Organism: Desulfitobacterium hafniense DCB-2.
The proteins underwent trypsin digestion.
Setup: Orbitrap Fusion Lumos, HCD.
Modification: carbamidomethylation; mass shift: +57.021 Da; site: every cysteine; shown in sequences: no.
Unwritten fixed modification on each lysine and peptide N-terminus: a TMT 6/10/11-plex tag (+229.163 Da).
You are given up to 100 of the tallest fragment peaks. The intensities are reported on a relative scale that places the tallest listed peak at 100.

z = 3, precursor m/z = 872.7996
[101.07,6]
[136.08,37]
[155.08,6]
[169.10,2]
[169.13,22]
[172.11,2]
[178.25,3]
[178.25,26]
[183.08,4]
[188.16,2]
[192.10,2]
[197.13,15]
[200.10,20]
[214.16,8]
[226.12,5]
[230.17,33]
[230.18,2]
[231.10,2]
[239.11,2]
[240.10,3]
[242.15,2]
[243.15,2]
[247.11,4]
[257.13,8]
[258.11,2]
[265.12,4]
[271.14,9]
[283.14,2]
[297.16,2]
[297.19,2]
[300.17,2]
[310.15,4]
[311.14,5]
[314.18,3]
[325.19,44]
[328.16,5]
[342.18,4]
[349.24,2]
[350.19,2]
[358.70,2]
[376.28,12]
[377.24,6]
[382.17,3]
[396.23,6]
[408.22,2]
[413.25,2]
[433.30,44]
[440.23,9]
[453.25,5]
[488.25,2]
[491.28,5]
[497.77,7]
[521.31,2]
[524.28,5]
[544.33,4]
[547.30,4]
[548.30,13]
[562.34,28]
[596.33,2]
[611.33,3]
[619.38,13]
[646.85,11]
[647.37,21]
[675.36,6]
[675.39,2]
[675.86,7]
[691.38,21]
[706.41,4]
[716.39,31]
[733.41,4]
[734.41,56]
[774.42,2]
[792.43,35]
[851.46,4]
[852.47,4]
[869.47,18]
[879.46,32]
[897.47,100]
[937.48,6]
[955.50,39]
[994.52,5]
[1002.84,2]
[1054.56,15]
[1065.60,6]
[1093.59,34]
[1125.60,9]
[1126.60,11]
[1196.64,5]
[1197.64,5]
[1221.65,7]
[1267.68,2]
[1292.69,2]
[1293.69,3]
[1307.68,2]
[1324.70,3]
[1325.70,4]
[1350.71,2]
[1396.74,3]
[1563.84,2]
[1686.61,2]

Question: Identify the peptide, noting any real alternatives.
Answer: FNGVSYPVQAGAAAVYTEEGK (prob. 99%)

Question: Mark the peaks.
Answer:
y1 376.28
y2 433.30
y3 562.34
y4 691.38
y5 792.43
y6 955.50
y7 1054.56
y8 1125.60
y9 1196.64
y10 1267.68
y11 1324.70
b1 377.24
b2 491.28
b3 548.30
b4 647.37
b5 734.41
b6 897.47
b7 994.52
b8 1093.59
b9 1221.65
b10 1292.69
y3-18 544.33
y5-18 774.42
y6-18 937.48
y11-17 1307.68
y15-18(2+) 851.46
b5-18 716.39
b6-18 879.46
a1 349.24
a4 619.38
a5 706.41
a6 869.47
a8 1065.60
internal PV-28 169.13
internal QA-28 172.11
internal PV 197.13
internal QA 200.10
internal TE 231.10
internal AAV 242.15
internal YT-18 247.11
internal QAG 257.13
internal YT 265.12
internal NGV 271.14
internal PVQ 325.19
internal QAGA 328.16
internal PVQA 396.23
internal PVQAG 453.25
internal YPVQ 488.25
internal PVQAGA 524.28
imm(Q) 101.07
imm(Y) 136.08
tag ion 230.17
y8 M+1 1126.60
y9 M+1 1197.64
b10 M+1 1293.69
y11 M+1 1325.70